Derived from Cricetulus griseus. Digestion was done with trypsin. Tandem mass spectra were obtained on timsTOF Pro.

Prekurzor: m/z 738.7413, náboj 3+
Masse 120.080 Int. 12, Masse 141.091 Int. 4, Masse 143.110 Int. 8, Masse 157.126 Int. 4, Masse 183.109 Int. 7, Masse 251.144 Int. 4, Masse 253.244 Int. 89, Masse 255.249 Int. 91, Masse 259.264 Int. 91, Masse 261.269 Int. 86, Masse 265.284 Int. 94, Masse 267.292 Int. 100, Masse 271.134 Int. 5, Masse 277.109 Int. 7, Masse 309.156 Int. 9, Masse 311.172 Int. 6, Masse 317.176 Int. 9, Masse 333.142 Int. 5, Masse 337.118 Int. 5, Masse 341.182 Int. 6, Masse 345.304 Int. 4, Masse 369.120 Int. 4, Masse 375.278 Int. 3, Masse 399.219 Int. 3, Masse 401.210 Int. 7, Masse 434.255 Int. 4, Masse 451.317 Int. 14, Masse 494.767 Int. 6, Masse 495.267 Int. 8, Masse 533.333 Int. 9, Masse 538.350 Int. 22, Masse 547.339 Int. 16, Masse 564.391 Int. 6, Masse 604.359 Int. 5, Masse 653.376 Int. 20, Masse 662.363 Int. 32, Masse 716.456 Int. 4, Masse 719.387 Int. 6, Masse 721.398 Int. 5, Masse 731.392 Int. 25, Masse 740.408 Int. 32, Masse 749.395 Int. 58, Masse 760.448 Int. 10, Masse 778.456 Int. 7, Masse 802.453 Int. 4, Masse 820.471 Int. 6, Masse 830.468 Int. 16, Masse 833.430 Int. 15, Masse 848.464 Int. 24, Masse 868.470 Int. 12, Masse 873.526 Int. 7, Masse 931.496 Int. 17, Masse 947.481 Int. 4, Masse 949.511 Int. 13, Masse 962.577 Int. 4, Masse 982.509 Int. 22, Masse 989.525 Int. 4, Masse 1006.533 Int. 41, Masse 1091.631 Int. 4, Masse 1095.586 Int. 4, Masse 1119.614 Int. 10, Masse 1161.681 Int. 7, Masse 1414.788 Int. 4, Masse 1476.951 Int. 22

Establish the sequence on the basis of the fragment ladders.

The precursor's neutral mass is 2213.202 Da, given m/z 738.7413 and charge 3+.

The y ladder begins at 19.018 (water plus a proton) and is read from the C-terminus:
y1 451.317: +432.299 = K(+304.21)
y2 538.350: +87.033 = S
y3 653.376: +115.026 = D
y4 740.408: +87.032 = S
y5 868.470: +128.062 = Q
y6 982.509: +114.039 = N
y7 1095.586: +113.077 = L/I
Last y -> MH+ (whole peptide): 1118.62 = an open gap

b ions: N-terminus first, starting mass one proton (1.007):
b1 434.255: +433.248 = E with the terminal +304.21
b2 547.339: +113.084 = L/I
b3 662.363: +115.024 = D
b4 749.395: +87.032 = S
b5 848.464: +99.069 = V
b6 949.511: +101.047 = T
b7 1006.533: +57.022 = G
b8 1119.614: +113.081 = L/I

With a calculated mass of 2213.204 Da, [TMTpro]-ELDSVTGLLNQSDSK[TMTpro] is the matched peptide. Note that the steps do not separate L from I.

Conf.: near certain
Annotation: 451.317 = y1, 538.350 = y2, 653.376 = y3, 740.408 = y4, 868.470 = y5, 982.509 = y6, 1095.586 = y7, 434.255 = b1, 547.339 = b2, 662.363 = b3, 749.395 = b4, 848.464 = b5, 949.511 = b6, 1006.533 = b7, 1119.614 = b8, 731.392 = b4-18, 931.496 = b6-18, 721.398 = a4, 820.471 = a5